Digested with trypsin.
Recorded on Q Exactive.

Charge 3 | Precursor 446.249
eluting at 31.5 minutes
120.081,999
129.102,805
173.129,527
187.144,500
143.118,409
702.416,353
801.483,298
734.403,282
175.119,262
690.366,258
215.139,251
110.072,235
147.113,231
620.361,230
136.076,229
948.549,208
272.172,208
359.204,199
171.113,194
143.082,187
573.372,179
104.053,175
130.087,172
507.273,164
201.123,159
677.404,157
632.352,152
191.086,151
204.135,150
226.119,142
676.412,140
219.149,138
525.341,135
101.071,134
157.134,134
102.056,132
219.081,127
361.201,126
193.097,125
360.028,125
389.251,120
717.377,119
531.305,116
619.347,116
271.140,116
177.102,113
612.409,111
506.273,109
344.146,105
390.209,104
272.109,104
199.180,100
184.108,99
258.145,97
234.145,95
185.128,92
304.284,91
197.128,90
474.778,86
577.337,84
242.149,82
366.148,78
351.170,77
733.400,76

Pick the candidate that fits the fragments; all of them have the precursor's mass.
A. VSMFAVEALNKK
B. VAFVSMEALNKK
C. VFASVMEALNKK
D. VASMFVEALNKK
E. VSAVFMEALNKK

VASMFVEALNKK, choice D.

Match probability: 0.99
Matched peaks: 120.081 (imm F), 129.102 (y1-H2O), 143.118 (a2), 702.416 (y6), 801.483 (y7), 147.113 (y1), 948.549 (y8), 171.113 (b2), 573.372 (y5), 104.053 (imm M), 130.087 (y1-NH3), 102.056 (imm E), 389.251 (y3), 258.145 (b3), 474.778 (y8++), 366.148 (internal SMF)